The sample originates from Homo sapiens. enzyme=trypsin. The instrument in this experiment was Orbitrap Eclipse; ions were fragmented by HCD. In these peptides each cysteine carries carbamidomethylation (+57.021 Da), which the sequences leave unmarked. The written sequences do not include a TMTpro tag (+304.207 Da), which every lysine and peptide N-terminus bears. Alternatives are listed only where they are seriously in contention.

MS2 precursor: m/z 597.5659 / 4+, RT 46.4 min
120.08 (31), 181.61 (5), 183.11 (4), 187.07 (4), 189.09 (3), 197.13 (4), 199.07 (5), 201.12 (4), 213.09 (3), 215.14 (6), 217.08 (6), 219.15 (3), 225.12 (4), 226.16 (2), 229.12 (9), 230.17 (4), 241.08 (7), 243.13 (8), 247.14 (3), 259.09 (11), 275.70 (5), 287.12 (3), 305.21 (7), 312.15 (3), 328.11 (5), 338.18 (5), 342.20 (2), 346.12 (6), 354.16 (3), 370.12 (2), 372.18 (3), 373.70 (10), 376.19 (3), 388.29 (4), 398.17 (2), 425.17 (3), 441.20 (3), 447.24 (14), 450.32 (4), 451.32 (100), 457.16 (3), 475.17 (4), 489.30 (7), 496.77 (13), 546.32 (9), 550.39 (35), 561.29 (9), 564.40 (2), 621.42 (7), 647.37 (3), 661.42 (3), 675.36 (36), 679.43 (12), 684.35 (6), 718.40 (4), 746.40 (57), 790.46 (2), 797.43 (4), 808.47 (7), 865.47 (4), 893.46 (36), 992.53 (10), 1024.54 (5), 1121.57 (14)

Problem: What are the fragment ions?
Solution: 451.32: y1; 226.16: y1^2+; 550.39: y2; 275.70: y2^2+; 679.43: y3; 808.47: y4; 1024.54: y6; 489.30: b2; 546.32: b3; 675.36: b4; 746.40: b5; 893.46: b6; 992.53: b7; 1121.57: b8; 661.42: y3-H2O; 790.46: y4-H2O; 647.37: a4; 718.40: a5; 865.47: a6; 187.07: internal GE; 189.09: internal ES-CO; 199.07: internal ES-H2O; 201.12: internal VE-CO; 215.14: internal EL-CO; 217.08: internal ES; 219.15: internal FV-CO; 225.12: internal EL-H2O; 229.12: internal VE; 241.08: internal EE-H2O; 243.13: internal EL; 247.14: internal FV; 259.09: internal EE; 328.11: internal ESE-H2O; 342.20: internal VEL; 346.12: internal ESE; 354.16: internal ELE-H2O; 372.18: internal ELE; 376.19: internal FVE; 475.17: internal ESEE; 120.08: F immonium; 305.21: intact tag

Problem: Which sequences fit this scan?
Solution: PSGEAFVELESEEEVK
How sure: high, 99%

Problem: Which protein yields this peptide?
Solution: Heterogeneous nuclear ribonucleoprotein H2 (HNRNPH2, P55795), residues 53 to 68.